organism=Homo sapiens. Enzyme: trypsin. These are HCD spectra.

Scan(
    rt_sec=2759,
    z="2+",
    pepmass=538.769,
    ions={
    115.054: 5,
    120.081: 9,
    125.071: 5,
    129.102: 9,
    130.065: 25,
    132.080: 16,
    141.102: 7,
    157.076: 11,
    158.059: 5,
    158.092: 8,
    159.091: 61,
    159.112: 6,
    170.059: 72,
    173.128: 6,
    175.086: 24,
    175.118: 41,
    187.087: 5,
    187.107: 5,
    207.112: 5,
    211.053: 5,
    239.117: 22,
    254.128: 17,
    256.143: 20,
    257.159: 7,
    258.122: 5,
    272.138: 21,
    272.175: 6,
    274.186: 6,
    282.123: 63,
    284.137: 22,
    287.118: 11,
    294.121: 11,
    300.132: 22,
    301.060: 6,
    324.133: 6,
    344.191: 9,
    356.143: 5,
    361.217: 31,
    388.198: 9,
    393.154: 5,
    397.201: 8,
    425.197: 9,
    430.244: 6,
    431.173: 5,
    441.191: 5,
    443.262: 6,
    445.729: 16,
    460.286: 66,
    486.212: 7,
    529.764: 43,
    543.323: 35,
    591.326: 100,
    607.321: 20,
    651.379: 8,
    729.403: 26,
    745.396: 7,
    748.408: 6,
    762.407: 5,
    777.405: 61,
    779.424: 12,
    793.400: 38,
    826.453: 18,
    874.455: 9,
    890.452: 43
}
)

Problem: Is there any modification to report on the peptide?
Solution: Yes, record oxidation on M4.

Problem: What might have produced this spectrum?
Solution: WPWM(+15.99)VSVR (0.98)

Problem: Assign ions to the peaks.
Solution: 460.286 -> y4 | 159.091 -> immonium W | 890.452 -> y7 | 529.764 -> precursor-H2O(2+) | 175.118 -> y1 | 793.400 -> y6 | 543.323 -> y5-CH4SO | 361.217 -> y3 | 729.403 -> y6-CH4SO | 284.137 -> b2 | 256.143 -> a2 | 607.321 -> y5 | 826.453 -> y7-CH4SO | 445.729 -> y7(2+) | 388.198 -> y6-H2O(2+) | 344.191 -> y3-NH3 | 397.201 -> y6(2+) | 158.092 -> y1-NH3 | 257.159 -> y2-NH3 | 274.186 -> y2 | 443.262 -> y4-NH3 | 431.173 -> PWM(+15.99) internal

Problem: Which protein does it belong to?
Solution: Probable threonine protease PRSS50 (PRSS50, Q9UI38), residues 124 to 131.

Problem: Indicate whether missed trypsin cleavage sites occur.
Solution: Zero missed sites.

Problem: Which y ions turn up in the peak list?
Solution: y1, y2, y3, y4, y5, y6 and y7.